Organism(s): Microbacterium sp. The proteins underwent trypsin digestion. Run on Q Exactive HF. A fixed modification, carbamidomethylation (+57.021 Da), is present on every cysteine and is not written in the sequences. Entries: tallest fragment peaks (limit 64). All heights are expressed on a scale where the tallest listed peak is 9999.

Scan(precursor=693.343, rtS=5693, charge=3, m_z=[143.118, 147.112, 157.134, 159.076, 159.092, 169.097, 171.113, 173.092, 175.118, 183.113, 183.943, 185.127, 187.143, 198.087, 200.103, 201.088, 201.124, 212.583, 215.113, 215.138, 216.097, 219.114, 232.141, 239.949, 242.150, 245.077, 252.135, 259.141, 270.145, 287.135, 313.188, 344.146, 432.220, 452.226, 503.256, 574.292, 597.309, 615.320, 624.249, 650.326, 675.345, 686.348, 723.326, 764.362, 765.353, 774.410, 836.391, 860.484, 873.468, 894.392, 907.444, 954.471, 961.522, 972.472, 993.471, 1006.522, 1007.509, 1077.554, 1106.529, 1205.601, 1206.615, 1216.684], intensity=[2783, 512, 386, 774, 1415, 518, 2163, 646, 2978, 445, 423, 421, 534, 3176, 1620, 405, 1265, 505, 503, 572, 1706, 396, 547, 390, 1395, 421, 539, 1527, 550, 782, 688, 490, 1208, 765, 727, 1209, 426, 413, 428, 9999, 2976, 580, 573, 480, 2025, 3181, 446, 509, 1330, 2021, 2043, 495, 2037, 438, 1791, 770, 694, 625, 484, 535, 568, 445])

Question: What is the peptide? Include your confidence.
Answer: ASGAPATLMTALVEDPTGYGR
Estimated confidence: 99%

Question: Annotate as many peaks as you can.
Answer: 175.118 is y1; 232.141 is y2; 452.226 is y4; 650.326 is y6; 765.353 is y7; 894.392 is y8; 993.471 is y9; 159.076 is b2; 216.097 is b3; 287.135 is b4; 972.472 is b11; 215.113 is y2-NH3; 198.087 is b3-H2O; 954.471 is b11-H2O; 259.141 is a4; 252.135 is int. PAT-H2O; 270.145 is int. PAT; 344.146 is int. VED; 615.320 is int. PATLMT

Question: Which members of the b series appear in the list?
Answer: b2, b3, b4 and b11.

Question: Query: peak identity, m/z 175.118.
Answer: Ion: y1. m/z: 175.118. Corresponds to the last residue (R), charge 1+.

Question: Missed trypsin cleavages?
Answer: No, none.